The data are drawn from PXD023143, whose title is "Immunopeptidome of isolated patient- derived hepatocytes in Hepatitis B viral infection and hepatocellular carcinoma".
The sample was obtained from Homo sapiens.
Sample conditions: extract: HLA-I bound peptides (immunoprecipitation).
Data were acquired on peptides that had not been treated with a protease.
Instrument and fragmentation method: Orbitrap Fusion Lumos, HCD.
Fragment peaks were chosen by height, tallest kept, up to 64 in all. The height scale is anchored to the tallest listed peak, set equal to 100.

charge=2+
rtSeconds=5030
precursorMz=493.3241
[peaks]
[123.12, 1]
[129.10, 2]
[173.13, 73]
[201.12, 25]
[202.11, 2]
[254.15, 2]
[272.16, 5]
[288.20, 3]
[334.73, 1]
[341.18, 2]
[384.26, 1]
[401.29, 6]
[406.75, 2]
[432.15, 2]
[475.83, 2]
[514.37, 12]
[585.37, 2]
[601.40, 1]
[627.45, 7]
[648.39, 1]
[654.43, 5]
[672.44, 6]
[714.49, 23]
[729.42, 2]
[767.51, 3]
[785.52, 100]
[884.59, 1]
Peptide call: TVASLLLRI (prob. 99%)
Error: +0.5 ppm; Matched intensity: 90%; Cleavages seen: 7 of 8; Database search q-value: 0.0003; From protein: TBC1 domain family member 9B (TBC1D9B, Q66K14); Species: Homo sapiens; Stretches of unproven order: R8-I9
Marked peaks: {"173.13": "a(2)", "201.12": "b(2)", "254.15": "b(3)-H2O", "272.16": "b(3)", "288.20": "y(2)", "341.18": "b(4)-H2O", "384.26": "y(3)-NH3", "401.29": "y(3)", "514.37": "y(4)", "627.45": "y(5)", "714.49": "y(6)", "767.51": "y(7)-H2O", "785.52": "y(7)", "884.59": "y(8)"}